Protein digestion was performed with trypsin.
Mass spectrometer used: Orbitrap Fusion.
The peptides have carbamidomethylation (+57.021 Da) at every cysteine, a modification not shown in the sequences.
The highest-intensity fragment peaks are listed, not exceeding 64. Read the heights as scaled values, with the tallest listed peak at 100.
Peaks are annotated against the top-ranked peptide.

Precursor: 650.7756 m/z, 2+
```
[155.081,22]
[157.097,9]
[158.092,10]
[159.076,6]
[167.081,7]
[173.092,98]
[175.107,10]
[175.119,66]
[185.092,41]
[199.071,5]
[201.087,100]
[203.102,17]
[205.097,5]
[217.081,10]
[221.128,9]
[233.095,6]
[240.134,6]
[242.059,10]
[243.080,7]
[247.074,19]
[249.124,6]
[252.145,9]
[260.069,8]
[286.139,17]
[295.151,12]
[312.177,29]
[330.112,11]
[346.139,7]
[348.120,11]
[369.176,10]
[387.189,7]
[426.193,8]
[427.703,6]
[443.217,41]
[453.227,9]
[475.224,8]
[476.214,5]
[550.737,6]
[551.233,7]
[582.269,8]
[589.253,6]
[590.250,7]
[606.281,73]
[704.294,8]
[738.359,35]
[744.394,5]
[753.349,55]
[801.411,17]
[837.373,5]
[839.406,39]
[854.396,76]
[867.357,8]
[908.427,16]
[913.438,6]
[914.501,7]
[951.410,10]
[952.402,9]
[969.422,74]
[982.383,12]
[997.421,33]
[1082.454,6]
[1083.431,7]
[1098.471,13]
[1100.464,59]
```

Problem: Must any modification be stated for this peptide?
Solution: No reportable modification.

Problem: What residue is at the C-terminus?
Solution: The residue is arginine (R).

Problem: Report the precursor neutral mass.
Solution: Take the m/z, subtract 1.00728, multiply what remains by 2, and you get 1299.537 Da.

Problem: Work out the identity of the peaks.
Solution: 175.12: y1 +R | 312.18: y2 +H | 443.22: y3 +M | 606.28: y4 +Y | 753.35: y5 +F | 854.40: y6 +T | 427.70: y6^2 | 969.42: y7 +D | 1100.46: y8 +M | 550.74: y8^2 | 201.09: b2 +AE | 158.09: y1-NH3 | 295.15: y2-NH3 | 426.19: y3-NH3 | 589.25: y4-NH3 | 837.37: y6-NH3 | 951.41: y7-H2O | 952.40: y7-NH3 | 476.21: y7-H2O^2 | 1082.45: y8-H2O | 1083.43: y8-NH3 | 173.09: a2 | 199.07: DT-H2O internal | 217.08: DT internal | 221.13: TF-CO internal | 247.07: MD internal | 249.12: TF internal | 330.11: MDT-H2O internal | 348.12: MDT internal

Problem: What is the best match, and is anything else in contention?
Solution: AEMDTFYMHR, 99%
Probably co-isolated: FGLDYNDANDR, 2+, precursor 650.28. Ions: 205.10: b2 | 475.22: y4 | 590.25: y5 | 704.29: y6 | 867.36: y7 | 982.38: y8